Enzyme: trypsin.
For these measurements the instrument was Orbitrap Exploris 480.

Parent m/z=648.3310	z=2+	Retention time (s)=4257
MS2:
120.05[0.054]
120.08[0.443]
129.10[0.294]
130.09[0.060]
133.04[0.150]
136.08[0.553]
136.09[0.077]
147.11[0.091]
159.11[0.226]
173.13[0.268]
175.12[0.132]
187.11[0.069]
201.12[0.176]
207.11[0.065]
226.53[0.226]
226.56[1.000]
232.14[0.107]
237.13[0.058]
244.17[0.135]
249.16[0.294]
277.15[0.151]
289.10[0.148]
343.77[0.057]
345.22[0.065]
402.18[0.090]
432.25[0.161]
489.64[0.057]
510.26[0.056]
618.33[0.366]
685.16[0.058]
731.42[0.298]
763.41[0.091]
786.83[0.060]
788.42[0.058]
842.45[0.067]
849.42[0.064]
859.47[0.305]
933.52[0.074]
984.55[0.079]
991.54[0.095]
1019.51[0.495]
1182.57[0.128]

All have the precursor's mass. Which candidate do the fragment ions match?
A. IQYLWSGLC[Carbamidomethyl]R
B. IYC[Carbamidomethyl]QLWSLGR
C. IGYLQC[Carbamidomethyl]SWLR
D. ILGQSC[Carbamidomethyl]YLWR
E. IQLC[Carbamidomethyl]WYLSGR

Candidate B.

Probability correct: 0.99
Peak identities: 133.04 imm C(cam); 136.08 imm Y; 173.13 int. SL-CO; 175.12 y1; 201.12 int. SL; 232.14 y2; 249.16 a2; 277.15 b2; 289.10 int. C[Carbamidomethyl]Q; 345.22 y3; 402.18 int. C[Carbamidomethyl]QL; 432.25 y4; 510.26 y8²⁺; 618.33 y5; 731.42 y6; 842.45 y7-NH3; 859.47 y7; 1019.51 y8; 1182.57 y9